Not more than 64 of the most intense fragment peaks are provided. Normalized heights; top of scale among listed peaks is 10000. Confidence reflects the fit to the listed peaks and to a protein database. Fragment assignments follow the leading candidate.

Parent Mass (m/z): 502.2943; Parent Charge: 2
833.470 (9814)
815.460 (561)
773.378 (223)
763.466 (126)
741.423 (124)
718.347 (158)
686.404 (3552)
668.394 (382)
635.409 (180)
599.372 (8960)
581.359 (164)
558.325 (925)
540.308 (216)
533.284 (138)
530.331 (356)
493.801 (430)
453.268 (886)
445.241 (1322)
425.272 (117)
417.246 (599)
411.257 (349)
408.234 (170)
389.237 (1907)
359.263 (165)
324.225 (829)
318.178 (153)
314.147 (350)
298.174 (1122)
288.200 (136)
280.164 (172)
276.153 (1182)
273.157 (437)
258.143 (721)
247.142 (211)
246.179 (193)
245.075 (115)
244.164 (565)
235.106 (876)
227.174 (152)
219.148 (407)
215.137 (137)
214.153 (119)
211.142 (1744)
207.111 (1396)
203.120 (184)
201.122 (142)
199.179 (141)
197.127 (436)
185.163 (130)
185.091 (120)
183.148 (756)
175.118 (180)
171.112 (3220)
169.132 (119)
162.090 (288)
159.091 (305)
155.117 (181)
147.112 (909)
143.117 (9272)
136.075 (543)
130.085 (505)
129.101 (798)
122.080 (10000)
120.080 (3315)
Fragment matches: 147.112: y1 +K; 276.153: y2 +E; 389.237: y3 +I; 599.372: y5 +PL; 686.404: y6 +S; 833.470: y7 +F; 171.112: b2 +AV; 318.178: b3 +F; 129.101: y1-H2O; 130.085: y1-NH3; 258.143: y2-H2O; 581.359: y5-H2O; 668.394: y6-H2O; 815.460: y7-H2O; 408.234: y7-H2O 2+; 143.117: a2; 183.148: int. PL-CO; 185.091: int. SP; 199.179: int. LI-CO; 207.111: int. FS-CO; 211.142: int. PL; 219.148: int. VF-CO; 227.174: int. LI; 235.106: int. FS; 247.142: int. VF; 280.164: int. SPL-H2O; 298.174: int. SPL; 324.225: int. PLI; 411.257: int. SPLI; 445.241: int. FSPL; 453.268: int. PLIE; 120.080: immonium F
Possible sequences:
  AVFSPLIEK (0.99)
Chemical formula: C48H78N10O13
Precursor mass error: -0.9 ppm
Share of listed intensity explained: 75%
Cleavages seen: 6 of 8
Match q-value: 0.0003
Precursor neutral mass: 1002.574 Da
Order not fixed by the main ion series: A1-V2, P5-L6

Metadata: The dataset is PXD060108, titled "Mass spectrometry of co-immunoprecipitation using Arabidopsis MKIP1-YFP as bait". The sample originates from Arabidopsis thaliana. Recorded for this sample: strain: Col-0; extract: anti-YFP co-immunoprecipitate. The proteins were cleaved with trypsin. Recorded on Q Exactive. These are deconvoluted peaks, so an ion of higher charge, the precursor included, can appear at its 1+ m/z.